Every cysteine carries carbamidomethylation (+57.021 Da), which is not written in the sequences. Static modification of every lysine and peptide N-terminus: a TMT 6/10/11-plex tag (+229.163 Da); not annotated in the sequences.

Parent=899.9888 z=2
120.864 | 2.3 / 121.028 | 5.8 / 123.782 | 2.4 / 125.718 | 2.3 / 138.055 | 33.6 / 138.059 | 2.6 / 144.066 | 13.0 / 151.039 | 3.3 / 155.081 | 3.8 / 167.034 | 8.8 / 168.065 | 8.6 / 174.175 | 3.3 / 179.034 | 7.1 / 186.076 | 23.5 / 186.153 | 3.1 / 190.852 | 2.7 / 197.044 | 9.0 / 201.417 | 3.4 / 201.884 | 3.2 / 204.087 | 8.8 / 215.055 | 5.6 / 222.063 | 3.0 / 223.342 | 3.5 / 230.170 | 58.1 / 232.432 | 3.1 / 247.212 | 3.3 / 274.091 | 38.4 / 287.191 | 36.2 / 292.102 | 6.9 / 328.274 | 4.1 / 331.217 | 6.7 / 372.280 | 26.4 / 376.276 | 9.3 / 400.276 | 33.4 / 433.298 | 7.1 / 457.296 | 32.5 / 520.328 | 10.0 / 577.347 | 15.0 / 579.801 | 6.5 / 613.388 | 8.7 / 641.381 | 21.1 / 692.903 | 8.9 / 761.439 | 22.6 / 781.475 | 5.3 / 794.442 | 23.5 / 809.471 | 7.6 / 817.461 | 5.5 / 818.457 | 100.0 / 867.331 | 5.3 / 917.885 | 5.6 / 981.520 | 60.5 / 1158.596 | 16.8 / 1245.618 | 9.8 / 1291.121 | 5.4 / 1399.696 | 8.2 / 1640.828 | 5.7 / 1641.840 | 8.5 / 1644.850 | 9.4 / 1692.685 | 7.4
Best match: GLGPSPAGDGPSGSGK
Confidence: firm, 99%
PTMs: only the fixed ones; Formula: C71[13C]8H129N19[15N]2O26; Backbone bonds with an ion: 12 of 15; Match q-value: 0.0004; Species: Homo sapiens; Residues the ladder does not order: P6-A7, G8-D9, P11-S12
Assigned peaks:
120.864 | 2.3 unassigned / 121.028 | 5.8 unassigned / 123.782 | 2.4 unassigned / 125.718 | 2.3 unassigned / 138.055 | 33.6 unassigned / 138.059 | 2.6 unassigned / 144.066 | 13.0 unassigned / 151.039 | 3.3 unassigned / 155.081 | 3.8 internal GP / 167.034 | 8.8 unassigned / 168.065 | 8.6 unassigned / 174.175 | 3.3 unassigned / 179.034 | 7.1 unassigned / 186.076 | 23.5 unassigned / 186.153 | 3.1 unassigned / 190.852 | 2.7 unassigned / 197.044 | 9.0 unassigned / 201.417 | 3.4 unassigned / 201.884 | 3.2 unassigned / 204.087 | 8.8 unassigned / 215.055 | 5.6 unassigned / 222.063 | 3.0 unassigned / 223.342 | 3.5 unassigned / 230.170 | 58.1 intact tag / 232.432 | 3.1 unassigned / 247.212 | 3.3 unassigned / 274.091 | 38.4 unassigned / 287.191 | 36.2 b1 / 292.102 | 6.9 unassigned / 328.274 | 4.1 unassigned / 331.217 | 6.7 unassigned / 372.280 | 26.4 a2 / 376.276 | 9.3 y1 / 400.276 | 33.4 b2 / 433.298 | 7.1 y2 / 457.296 | 32.5 b3 / 520.328 | 10.0 y3 / 577.347 | 15.0 y4 / 579.801 | 6.5 y11++ / 613.388 | 8.7 a5 / 641.381 | 21.1 b5 / 692.903 | 8.9 unassigned / 761.439 | 22.6 y6 / 781.475 | 5.3 a7 / 794.442 | 23.5 unassigned / 809.471 | 7.6 b7 / 817.461 | 5.5 unassigned / 818.457 | 100.0 y7 / 867.331 | 5.3 unassigned / 917.885 | 5.6 unassigned / 981.520 | 60.5 b9 / 1158.596 | 16.8 y11 / 1245.618 | 9.8 y12 / 1291.121 | 5.4 unassigned / 1399.696 | 8.2 y14 / 1640.828 | 5.7 unassigned / 1641.840 | 8.5 unassigned / 1644.850 | 9.4 unassigned / 1692.685 | 7.4 unassigned

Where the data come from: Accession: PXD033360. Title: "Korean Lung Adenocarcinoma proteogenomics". Source species: Homo sapiens. Experimental condition: material: lung tissue; clinical group: never-smoker lung adenocarcinoma without EGFR or ALK alteration; extract: tryptic peptides, high-pH reversed-phase fraction, global proteome; fraction: 18. Digest: trypsin. The peptide ions were fragmented by HCD; the mass spectrometer was Q Exactive.